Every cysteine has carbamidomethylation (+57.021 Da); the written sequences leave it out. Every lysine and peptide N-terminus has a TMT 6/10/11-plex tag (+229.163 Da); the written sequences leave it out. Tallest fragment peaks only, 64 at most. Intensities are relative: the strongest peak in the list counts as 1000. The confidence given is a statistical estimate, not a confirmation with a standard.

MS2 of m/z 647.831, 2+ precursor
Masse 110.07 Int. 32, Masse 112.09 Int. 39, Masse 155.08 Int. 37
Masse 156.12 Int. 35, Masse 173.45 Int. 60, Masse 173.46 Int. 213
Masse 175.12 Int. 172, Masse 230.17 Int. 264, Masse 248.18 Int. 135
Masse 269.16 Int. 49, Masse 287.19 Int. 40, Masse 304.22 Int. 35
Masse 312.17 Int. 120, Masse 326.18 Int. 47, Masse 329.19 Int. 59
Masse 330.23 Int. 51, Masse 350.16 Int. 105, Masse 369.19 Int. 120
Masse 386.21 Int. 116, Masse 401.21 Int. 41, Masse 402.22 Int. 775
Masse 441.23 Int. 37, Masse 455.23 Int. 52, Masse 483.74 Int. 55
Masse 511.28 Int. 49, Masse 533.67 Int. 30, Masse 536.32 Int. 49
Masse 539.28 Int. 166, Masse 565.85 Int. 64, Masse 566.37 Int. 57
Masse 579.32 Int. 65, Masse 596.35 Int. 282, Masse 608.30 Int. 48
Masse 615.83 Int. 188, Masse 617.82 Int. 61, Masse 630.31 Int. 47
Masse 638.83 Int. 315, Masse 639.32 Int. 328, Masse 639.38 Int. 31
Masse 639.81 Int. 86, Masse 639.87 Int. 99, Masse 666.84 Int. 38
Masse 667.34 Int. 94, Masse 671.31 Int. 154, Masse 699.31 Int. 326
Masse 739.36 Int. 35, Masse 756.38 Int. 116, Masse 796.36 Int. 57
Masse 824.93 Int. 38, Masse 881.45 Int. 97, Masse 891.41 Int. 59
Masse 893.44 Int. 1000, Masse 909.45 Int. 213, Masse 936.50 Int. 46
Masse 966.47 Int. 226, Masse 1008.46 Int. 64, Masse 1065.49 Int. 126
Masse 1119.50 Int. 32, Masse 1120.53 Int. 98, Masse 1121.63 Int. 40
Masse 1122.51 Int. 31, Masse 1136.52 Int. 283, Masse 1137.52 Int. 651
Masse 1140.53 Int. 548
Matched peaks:
893.44  y8+
402.22  b2+
639.32  prec-NH3++
699.31  b4+
638.83  prec-H2O++
596.35  y6+
230.17  cleaved tag
966.47  b7+
909.45  b6+
175.12  y1+
539.28  b3+
671.31  a4+
369.19  y4-NH3+
312.17  y3-NH3+
756.38  y7+
386.21  y4+
881.45  a6+
579.32  y6-NH3+
1008.46  y9+
329.19  y3+
796.36  b5+
483.74  b7++
455.23  b6++
511.28  a3+
287.19  b1+
112.09  R-NH3 immonium
155.08  int GP
739.36  y7-NH3+
110.07  H immonium
Top candidate: GDHCPLGPGR (prob. 99%)
Molecular formula: C51[13C]4H88N17[15N]O16S
Calculated monoisotopic mass: 1293.6451 Da
Source protein: Growth/differentiation factor 15 (GDF15, Q99988)
Residues: 200-209
Organism: Homo sapiens
Peptide ends: one end was not made by the enzyme
Stretches of unproven order: P8-G9

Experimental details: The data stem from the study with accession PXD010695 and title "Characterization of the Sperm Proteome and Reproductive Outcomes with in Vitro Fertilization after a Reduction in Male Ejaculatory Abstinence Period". Taxonomy: Homo sapiens. Experimental condition: material: sperm from semen; clinical group: normal. Protease: trypsin. The spectra come from Orbitrap Fusion, and fragmentation was by HCD.